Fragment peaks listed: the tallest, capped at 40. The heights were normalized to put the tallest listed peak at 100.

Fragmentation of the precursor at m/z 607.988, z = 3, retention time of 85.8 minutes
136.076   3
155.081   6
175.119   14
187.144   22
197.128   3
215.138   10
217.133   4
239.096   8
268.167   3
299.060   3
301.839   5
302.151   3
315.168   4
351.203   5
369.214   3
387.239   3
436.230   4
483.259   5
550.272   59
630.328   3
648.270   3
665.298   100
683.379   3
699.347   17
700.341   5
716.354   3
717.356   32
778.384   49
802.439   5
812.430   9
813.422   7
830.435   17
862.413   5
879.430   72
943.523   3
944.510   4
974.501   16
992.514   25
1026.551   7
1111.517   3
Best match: FPGITNSLLTLDNNFR
Probability correct: 0.99
Theoretical neutral mass: 1820.9421 Da | Bond coverage: 10 of 15 | From protein: diacylglycerol O-acyltransferase (SMACR_04324, A0A8S9A6D7) | Species: Sordaria macrospora | Observed mass: 1820.942 Da | Order not fixed by the main ion series: F1-G3, I4-N6, N14-F15
Fragment matches: 155.08 internal PG, 175.12 y1, 187.14 internal IT-CO, 197.13 internal IT-H2O, 215.14 internal IT, 217.13 a2, 268.17 internal PGI, 302.15 b3, 315.17 internal NSL, 369.21 internal PGIT, 436.23 y3, 550.27 y4, 630.33 b6, 648.27 y5-NH3, 665.30 y5, 699.35 b7-H2O, 717.36 b7, 778.38 y6, 802.44 a8, 812.43 b8-H2O, 830.44 b8, 879.43 y7, 943.52 b9, 974.50 y8-H2O, 992.51 y8, 1026.55 b10-H2O

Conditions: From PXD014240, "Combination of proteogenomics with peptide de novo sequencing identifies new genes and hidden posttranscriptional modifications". The sample analysed here came from Sordaria macrospora. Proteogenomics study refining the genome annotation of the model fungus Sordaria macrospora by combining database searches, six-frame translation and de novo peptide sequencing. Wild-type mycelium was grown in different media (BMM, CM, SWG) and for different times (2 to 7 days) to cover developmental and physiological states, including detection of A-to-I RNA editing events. Experimental condition: strain: R19027 (wild type); genotype: wild type; genome: PRJNA391581; material: mycelium; time: 7 days; medium: BMM liquid medium; method: trypsin digestion, pH 8. enzyme=trypsin.